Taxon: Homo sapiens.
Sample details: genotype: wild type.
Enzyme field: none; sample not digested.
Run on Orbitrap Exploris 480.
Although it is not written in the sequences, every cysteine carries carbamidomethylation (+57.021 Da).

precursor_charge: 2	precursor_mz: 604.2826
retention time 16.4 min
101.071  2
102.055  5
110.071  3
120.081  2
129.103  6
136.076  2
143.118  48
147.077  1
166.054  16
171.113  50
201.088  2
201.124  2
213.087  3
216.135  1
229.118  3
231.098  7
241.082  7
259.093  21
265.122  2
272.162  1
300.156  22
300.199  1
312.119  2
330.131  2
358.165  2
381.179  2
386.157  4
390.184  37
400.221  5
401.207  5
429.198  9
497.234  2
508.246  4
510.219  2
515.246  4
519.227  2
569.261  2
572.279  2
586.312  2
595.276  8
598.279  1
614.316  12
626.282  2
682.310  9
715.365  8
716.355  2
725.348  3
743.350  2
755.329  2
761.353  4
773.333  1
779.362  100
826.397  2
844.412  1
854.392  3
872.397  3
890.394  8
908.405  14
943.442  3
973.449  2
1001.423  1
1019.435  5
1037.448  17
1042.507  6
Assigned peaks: y(1) +M(+15.99) 166.05, y(2) +V 265.12, y(4) +KD 508.25, y(5) +S 595.28, y(6) +S 682.31, y(7) +P 779.36, y(7)++ 390.18, y(8) +E 908.41, y(9) +E 1037.45, y(9)++ 519.23, b(2) +AV 171.11, b(3) +E 300.16, b(4) +E 429.20, b(9) 943.44, b(10) +V 1042.51, y(2)-CH4SO 201.12, y(7)-CH4SO 715.37, y(7)-H2O 761.35, y(7)-H2O++ 381.18, y(8)-CH4SO 844.41, y(8)-H2O 890.39, y(9)-CH4SO 973.45, y(9)-H2O 1019.44, y(9)-H2O++ 510.22, a(2) 143.12, a(3) 272.16, a(4) 401.21, precursor-CH4SO++ 572.28, int SK 216.14, int VE 229.12, int EE-CO 231.10, int EE-H2O 241.08, int EE 259.09, int PSSK 400.22, int PSSKD 515.25, int PSSKDV 614.32, immonium E 102.06
Likeliest peptide: AVEEPSSKDVM(+15.99), 99%
Chemical formula: C49H82N12O21S; Calculated monoisotopic mass: 1206.5438 Da; Matched intensity: 88%; Backbone bonds with an ion: 8 of 10; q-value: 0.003; From protein: Chromogranin-A (CHGA, P10645); Position in protein: 120-130; Species: Homo sapiens; Precursor neutral mass: 1206.551 Da; Order taken from the database: A1-V2, K8-D9